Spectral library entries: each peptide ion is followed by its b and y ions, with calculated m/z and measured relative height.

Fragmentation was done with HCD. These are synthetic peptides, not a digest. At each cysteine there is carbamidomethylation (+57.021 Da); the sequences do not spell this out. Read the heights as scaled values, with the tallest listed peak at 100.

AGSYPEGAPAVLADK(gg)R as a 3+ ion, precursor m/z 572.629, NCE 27
moz 129.07; RelativeIntensity 3; ann b2
moz 175.12; RelativeIntensity 2; ann y1
moz 209.13; RelativeIntensity 1; ann y2^2+
moz 216.10; RelativeIntensity 11; ann b3
moz 302.16; RelativeIntensity 4; ann y4^2+
moz 358.71; RelativeIntensity 15; ann y5^2+
moz 379.16; RelativeIntensity 4; ann b4
moz 408.24; RelativeIntensity 2; ann y6^2+
moz 417.26; RelativeIntensity 14; ann y2
moz 476.21; RelativeIntensity 1; ann b5
moz 492.29; RelativeIntensity 16; ann y8^2+
moz 527.80; RelativeIntensity 2; ann y9^2+
moz 532.28; RelativeIntensity 24; ann y3
moz 556.31; RelativeIntensity 3; ann y10^2+
moz 603.32; RelativeIntensity 51; ann y4
moz 620.84; RelativeIntensity 3; ann y11^2+
moz 662.28; RelativeIntensity 2; ann b7
moz 669.36; RelativeIntensity 100; ann y12^2+
moz 716.40; RelativeIntensity 39; ann y5
moz 733.32; RelativeIntensity 10; ann b8
moz 750.89; RelativeIntensity 7; ann y13^2+
moz 815.47; RelativeIntensity 8; ann y6
moz 886.51; RelativeIntensity 4; ann y7
moz 901.41; RelativeIntensity 18; ann b10
moz 983.56; RelativeIntensity 34; ann y8
moz 1000.47; RelativeIntensity 17; ann b11
moz 1111.62; RelativeIntensity 6; ann y10
moz 1113.56; RelativeIntensity 1; ann b12
moz 1240.66; RelativeIntensity 2; ann y11

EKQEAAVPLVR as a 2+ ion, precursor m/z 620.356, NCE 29
moz 175.12; RelativeIntensity 14; ann y1
moz 258.14; RelativeIntensity 16; ann b2
moz 274.19; RelativeIntensity 3; ann y2
moz 386.20; RelativeIntensity 32; ann b3
moz 387.27; RelativeIntensity 2; ann y3
moz 484.32; RelativeIntensity 100; ann y4
moz 491.79; RelativeIntensity 5; ann y9^2+
moz 515.25; RelativeIntensity 7; ann b4
moz 555.84; RelativeIntensity 22; ann y10^2+
moz 583.39; RelativeIntensity 36; ann y5
moz 586.28; RelativeIntensity 5; ann b5
moz 654.43; RelativeIntensity 70; ann y6
moz 657.32; RelativeIntensity 3; ann b6
moz 725.47; RelativeIntensity 82; ann y7
moz 756.39; RelativeIntensity 8; ann b7
moz 854.51; RelativeIntensity 91; ann y8
moz 966.53; RelativeIntensity 4; ann b9
moz 982.57; RelativeIntensity 88; ann y9
moz 1065.59; RelativeIntensity 1; ann b10

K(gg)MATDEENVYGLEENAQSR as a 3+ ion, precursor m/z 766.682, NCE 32
moz 175.12; RelativeIntensity 8; ann y1
moz 262.15; RelativeIntensity 12; ann y2
moz 374.19; RelativeIntensity 7; ann b2
moz 390.21; RelativeIntensity 11; ann y3
moz 445.22; RelativeIntensity 11; ann b3
moz 460.19; RelativeIntensity 4; ann b7^2+
moz 461.25; RelativeIntensity 13; ann y4
moz 517.22; RelativeIntensity 9; ann b8^2+
moz 546.27; RelativeIntensity 6; ann b4
moz 575.29; RelativeIntensity 30; ann y5
moz 661.30; RelativeIntensity 10; ann b5
moz 704.33; RelativeIntensity 43; ann y6
moz 790.34; RelativeIntensity 20; ann b6
moz 833.37; RelativeIntensity 64; ann y7
moz 919.38; RelativeIntensity 30; ann b7
moz 946.46; RelativeIntensity 20; ann y8
moz 1003.48; RelativeIntensity 100; ann y9
moz 1033.43; RelativeIntensity 42; ann b8
moz 1132.49; RelativeIntensity 24; ann b9
moz 1166.54; RelativeIntensity 81; ann y10
moz 1265.61; RelativeIntensity 4; ann y11
moz 1352.58; RelativeIntensity 5; ann b11

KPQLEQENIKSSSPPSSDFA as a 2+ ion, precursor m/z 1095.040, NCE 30
moz 226.15; RelativeIntensity 8; ann b2
moz 237.12; RelativeIntensity 2; ann y2
moz 354.21; RelativeIntensity 4; ann b3
moz 467.30; RelativeIntensity 6; ann b4
moz 596.34; RelativeIntensity 8; ann b5
moz 623.27; RelativeIntensity 12; ann y6
moz 720.32; RelativeIntensity 100; ann y7
moz 724.40; RelativeIntensity 4; ann b6
moz 735.38; RelativeIntensity 1; ann b13^2+
moz 783.91; RelativeIntensity 2; ann b14^2+
moz 807.35; RelativeIntensity 8; ann y8
moz 832.44; RelativeIntensity 2; ann b15^2+
moz 853.44; RelativeIntensity 7; ann b7
moz 875.95; RelativeIntensity 4; ann b16^2+
moz 894.38; RelativeIntensity 1; ann y9
moz 919.47; RelativeIntensity 5; ann b17^2+
moz 967.48; RelativeIntensity 5; ann b8
moz 976.98; RelativeIntensity 23; ann b18^2+
moz 981.42; RelativeIntensity 4; ann y10
moz 1030.99; RelativeIntensity 6; ann y19^2+
moz 1050.52; RelativeIntensity 9; ann b19^2+
moz 1080.57; RelativeIntensity 16; ann b9
moz 1109.51; RelativeIntensity 8; ann y11
moz 1208.66; RelativeIntensity 6; ann b10
moz 1222.59; RelativeIntensity 2; ann y12
moz 1295.70; RelativeIntensity 2; ann b11
moz 1336.64; RelativeIntensity 2; ann y13
moz 1382.73; RelativeIntensity 2; ann b12
moz 1469.76; RelativeIntensity 8; ann b13

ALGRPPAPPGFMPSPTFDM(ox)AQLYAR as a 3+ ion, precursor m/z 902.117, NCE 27
moz 175.12; RelativeIntensity 9; ann y1
moz 185.13; RelativeIntensity 5; ann b2
moz 242.15; RelativeIntensity 2; ann b3
moz 246.16; RelativeIntensity 11; ann y2
moz 332.20; RelativeIntensity 2; ann b7^2+
moz 380.73; RelativeIntensity 6; ann b8^2+
moz 398.25; RelativeIntensity 12; ann b4
moz 409.22; RelativeIntensity 15; ann y3
moz 429.25; RelativeIntensity 2; ann b9^2+
moz 457.76; RelativeIntensity 6; ann b10^2+
moz 522.30; RelativeIntensity 13; ann y4
moz 531.30; RelativeIntensity 55; ann b11^2+
moz 565.77; RelativeIntensity 2; ann y9^2+
moz 596.82; RelativeIntensity 35; ann b12^2+
moz 616.29; RelativeIntensity 2; ann y10^2+
moz 645.34; RelativeIntensity 4; ann b13^2+
moz 650.36; RelativeIntensity 9; ann y5
moz 663.39; RelativeIntensity 48; ann b7
moz 664.82; RelativeIntensity 99; ann y11^2+
moz 688.86; RelativeIntensity 9; ann b14^2+
moz 708.33; RelativeIntensity 9; ann y12^2+
moz 721.40; RelativeIntensity 10; ann y6
moz 756.86; RelativeIntensity 81; ann y13^2+
moz 760.45; RelativeIntensity 3; ann b8
moz 787.91; RelativeIntensity 3; ann b16^2+
moz 822.38; RelativeIntensity 12; ann y14^2+
moz 861.45; RelativeIntensity 2; ann b17^2+
moz 868.43; RelativeIntensity 14; ann y7
moz 914.52; RelativeIntensity 15; ann b10
moz 983.46; RelativeIntensity 19; ann y8
moz 1021.48; RelativeIntensity 14; ann y18^2+
moz 1027.99; RelativeIntensity 2; ann b20^2+
moz 1061.59; RelativeIntensity 48; ann b11
moz 1130.53; RelativeIntensity 16; ann y9
moz 1154.05; RelativeIntensity 5; ann y21^2+
moz 1192.63; RelativeIntensity 100; ann b12
moz 1231.58; RelativeIntensity 11; ann y10
moz 1260.61; RelativeIntensity 3; ann y23^2+
moz 1265.62; RelativeIntensity 8; ann b24^2+
moz 1328.63; RelativeIntensity 30; ann y11
moz 1376.71; RelativeIntensity 23; ann b14
moz 1415.66; RelativeIntensity 9; ann y12
moz 1512.72; RelativeIntensity 51; ann y13
moz 1643.76; RelativeIntensity 3; ann y14

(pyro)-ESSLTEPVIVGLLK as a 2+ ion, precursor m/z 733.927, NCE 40
moz 147.11; RelativeIntensity 23; ann y1
moz 199.07; RelativeIntensity 3; ann b2
moz 260.20; RelativeIntensity 33; ann y2
moz 286.10; RelativeIntensity 10; ann b3
moz 373.28; RelativeIntensity 12; ann y3
moz 399.19; RelativeIntensity 19; ann b4
moz 419.79; RelativeIntensity 12; ann y8^2+
moz 430.30; RelativeIntensity 80; ann y4
moz 500.24; RelativeIntensity 43; ann b5
moz 529.37; RelativeIntensity 61; ann y5
moz 629.28; RelativeIntensity 4; ann b6
moz 642.45; RelativeIntensity 38; ann y6
moz 741.52; RelativeIntensity 9; ann y7
moz 838.58; RelativeIntensity 100; ann y8
moz 967.62; RelativeIntensity 17; ann y9
moz 1068.67; RelativeIntensity 17; ann y10

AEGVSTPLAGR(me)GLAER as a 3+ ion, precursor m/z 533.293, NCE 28
moz 175.12; RelativeIntensity 3; ann y1
moz 201.09; RelativeIntensity 16; ann b2
moz 258.11; RelativeIntensity 12; ann b3
moz 357.18; RelativeIntensity 2; ann b4
moz 527.31; RelativeIntensity 25; ann y10^2+
moz 577.84; RelativeIntensity 11; ann y11^2+
moz 612.34; RelativeIntensity 2; ann b13^2+
moz 621.35; RelativeIntensity 89; ann y12^2+
moz 670.89; RelativeIntensity 8; ann y13^2+
moz 699.40; RelativeIntensity 100; ann y14^2+
moz 763.92; RelativeIntensity 3; ann y15^2+

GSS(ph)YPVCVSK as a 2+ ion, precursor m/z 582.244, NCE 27
moz 145.06; RelativeIntensity 3; ann b2
moz 147.11; RelativeIntensity 3; ann y1
moz 234.14; RelativeIntensity 9; ann y2
moz 312.06; RelativeIntensity 7; ann b3
moz 333.21; RelativeIntensity 3; ann y3
moz 345.19; RelativeIntensity 42; ann y6^2+
moz 426.72; RelativeIntensity 2; ann y7^2+
moz 493.24; RelativeIntensity 9; ann y4
moz 592.31; RelativeIntensity 7; ann y5
moz 689.37; RelativeIntensity 100; ann y6
moz 852.43; RelativeIntensity 12; ann y7
moz 1019.43; RelativeIntensity 2; ann y8